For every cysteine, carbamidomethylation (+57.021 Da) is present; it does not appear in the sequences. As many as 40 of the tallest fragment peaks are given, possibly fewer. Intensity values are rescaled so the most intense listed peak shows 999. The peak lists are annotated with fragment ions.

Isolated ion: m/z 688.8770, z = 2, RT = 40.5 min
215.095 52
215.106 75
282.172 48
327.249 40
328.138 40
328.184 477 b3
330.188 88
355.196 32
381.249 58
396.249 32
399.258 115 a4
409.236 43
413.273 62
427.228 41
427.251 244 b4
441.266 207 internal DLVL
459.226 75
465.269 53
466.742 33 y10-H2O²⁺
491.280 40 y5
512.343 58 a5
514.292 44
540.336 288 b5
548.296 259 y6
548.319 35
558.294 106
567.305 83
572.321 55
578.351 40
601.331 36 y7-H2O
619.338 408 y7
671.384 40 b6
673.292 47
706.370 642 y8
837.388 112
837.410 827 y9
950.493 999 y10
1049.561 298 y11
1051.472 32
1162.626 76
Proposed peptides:
1. VDLVLMSAGGSISK - 99%
Modifications: none; Elemental formula: C59H105N15O20S; Theoretical neutral mass: 1375.7381 Da; Mass error: +1.0 ppm; Share of listed intensity explained: 78%; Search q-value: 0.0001; Observed mass: 1375.739 Da; Stretches of unproven order: V1-L3, G10-K14

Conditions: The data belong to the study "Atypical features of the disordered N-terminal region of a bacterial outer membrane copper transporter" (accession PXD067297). In terms of species, the sample is from Caulobacter vibrioides NA1000. The sample: strain: NA1000; medium: PYE. The enzyme used for digestion was trypsin. These spectra were measured on timsTOF Pro.